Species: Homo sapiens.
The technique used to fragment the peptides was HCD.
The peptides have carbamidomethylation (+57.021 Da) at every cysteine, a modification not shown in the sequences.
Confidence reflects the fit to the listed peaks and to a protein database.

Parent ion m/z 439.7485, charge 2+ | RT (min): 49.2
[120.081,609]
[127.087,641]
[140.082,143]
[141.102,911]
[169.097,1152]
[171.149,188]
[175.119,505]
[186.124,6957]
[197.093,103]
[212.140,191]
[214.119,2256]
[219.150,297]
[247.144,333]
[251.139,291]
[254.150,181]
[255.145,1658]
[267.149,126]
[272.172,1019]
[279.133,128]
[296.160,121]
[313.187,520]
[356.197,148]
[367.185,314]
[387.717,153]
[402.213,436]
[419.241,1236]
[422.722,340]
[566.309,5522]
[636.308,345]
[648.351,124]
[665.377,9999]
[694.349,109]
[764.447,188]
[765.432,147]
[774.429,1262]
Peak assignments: 175.119 is y1, 272.172 is y2, 419.241 is y3, 566.309 is y4, 665.377 is y5, 764.447 is y6, 214.119 is b2, 313.187 is b3, 255.145 is y2-NH3, 402.213 is y3-NH3, 648.351 is y5-NH3, 197.093 is b2-NH3, 296.160 is b3-NH3, 186.124 is a2, 219.150 is int. VF-CO, 247.144 is int. VF, 120.081 is F immonium
Top hit: NVVFFPR [0.99]
Modifications: none
Elemental formula: C43H63N11O9
Matched intensity: 82%
Cleavages seen: 6 of 6
Neutral mass: 877.482 Da